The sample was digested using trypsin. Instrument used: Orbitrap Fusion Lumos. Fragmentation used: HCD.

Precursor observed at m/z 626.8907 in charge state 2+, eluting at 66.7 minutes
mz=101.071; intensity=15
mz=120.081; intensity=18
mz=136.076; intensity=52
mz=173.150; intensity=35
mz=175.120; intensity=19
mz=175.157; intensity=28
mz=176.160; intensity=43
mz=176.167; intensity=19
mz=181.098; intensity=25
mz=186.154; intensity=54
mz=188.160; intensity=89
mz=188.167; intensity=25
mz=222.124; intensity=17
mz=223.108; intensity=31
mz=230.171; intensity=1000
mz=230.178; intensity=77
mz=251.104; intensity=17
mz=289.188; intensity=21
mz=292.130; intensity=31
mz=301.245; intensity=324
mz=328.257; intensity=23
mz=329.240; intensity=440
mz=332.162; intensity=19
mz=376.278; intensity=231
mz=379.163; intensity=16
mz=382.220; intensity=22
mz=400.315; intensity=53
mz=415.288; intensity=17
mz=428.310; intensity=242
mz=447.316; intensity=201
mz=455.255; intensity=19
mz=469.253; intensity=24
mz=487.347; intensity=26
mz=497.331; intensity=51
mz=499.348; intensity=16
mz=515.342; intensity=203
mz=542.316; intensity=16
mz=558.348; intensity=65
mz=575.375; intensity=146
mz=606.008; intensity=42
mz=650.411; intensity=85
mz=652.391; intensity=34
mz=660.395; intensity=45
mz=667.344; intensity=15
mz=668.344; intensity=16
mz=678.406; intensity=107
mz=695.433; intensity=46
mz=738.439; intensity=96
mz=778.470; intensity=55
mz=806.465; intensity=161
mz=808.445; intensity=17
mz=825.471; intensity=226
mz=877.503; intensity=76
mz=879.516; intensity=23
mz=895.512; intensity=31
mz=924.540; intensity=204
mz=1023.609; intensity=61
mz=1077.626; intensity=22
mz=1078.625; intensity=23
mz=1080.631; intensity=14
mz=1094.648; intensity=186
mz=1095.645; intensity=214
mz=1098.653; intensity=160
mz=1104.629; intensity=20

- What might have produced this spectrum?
  (+229.16)-VVSYQAK(+229.16)
Estimated probability: 99%

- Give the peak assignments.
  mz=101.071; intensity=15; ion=Imm-Q
mz=120.081; intensity=18; ion=none
mz=136.076; intensity=52; ion=Imm-Y
mz=173.150; intensity=35; ion=none
mz=175.120; intensity=19; ion=none
mz=175.157; intensity=28; ion=none
mz=176.160; intensity=43; ion=none
mz=176.167; intensity=19; ion=none
mz=181.098; intensity=25; ion=none
mz=186.154; intensity=54; ion=none
mz=188.160; intensity=89; ion=none
mz=188.167; intensity=25; ion=none
mz=222.124; intensity=17; ion=none
mz=223.108; intensity=31; ion=SY-CO internal
mz=230.171; intensity=1000; ion=tag ion
mz=230.178; intensity=77; ion=none
mz=251.104; intensity=17; ion=SY internal
mz=289.188; intensity=21; ion=none
mz=292.130; intensity=31; ion=YQ internal
mz=301.245; intensity=324; ion=a1+
mz=328.257; intensity=23; ion=none
mz=329.240; intensity=440; ion=b1+
mz=332.162; intensity=19; ion=none
mz=376.278; intensity=231; ion=y1+
mz=379.163; intensity=16; ion=SYQ internal
mz=382.220; intensity=22; ion=none
mz=400.315; intensity=53; ion=a2+
mz=415.288; intensity=17; ion=none
mz=428.310; intensity=242; ion=b2+
mz=447.316; intensity=201; ion=y2+
mz=455.255; intensity=19; ion=none
mz=469.253; intensity=24; ion=none
mz=487.347; intensity=26; ion=a3+
mz=497.331; intensity=51; ion=b3-H2O+
mz=499.348; intensity=16; ion=none
mz=515.342; intensity=203; ion=b3+
mz=542.316; intensity=16; ion=none
mz=558.348; intensity=65; ion=y3-NH3+
mz=575.375; intensity=146; ion=y3+
mz=606.008; intensity=42; ion=none
mz=650.411; intensity=85; ion=a4+
mz=652.391; intensity=34; ion=none
mz=660.395; intensity=45; ion=b4-H2O+
mz=667.344; intensity=15; ion=none
mz=668.344; intensity=16; ion=none
mz=678.406; intensity=107; ion=b4+
mz=695.433; intensity=46; ion=none
mz=738.439; intensity=96; ion=y4+
mz=778.470; intensity=55; ion=a5+
mz=806.465; intensity=161; ion=b5+
mz=808.445; intensity=17; ion=y5-NH3+
mz=825.471; intensity=226; ion=y5+
mz=877.503; intensity=76; ion=b6+
mz=879.516; intensity=23; ion=none
mz=895.512; intensity=31; ion=none
mz=924.540; intensity=204; ion=y6+
mz=1023.609; intensity=61; ion=none
mz=1077.626; intensity=22; ion=none
mz=1078.625; intensity=23; ion=none
mz=1080.631; intensity=14; ion=none
mz=1094.648; intensity=186; ion=none
mz=1095.645; intensity=214; ion=none
mz=1098.653; intensity=160; ion=none
mz=1104.629; intensity=20; ion=none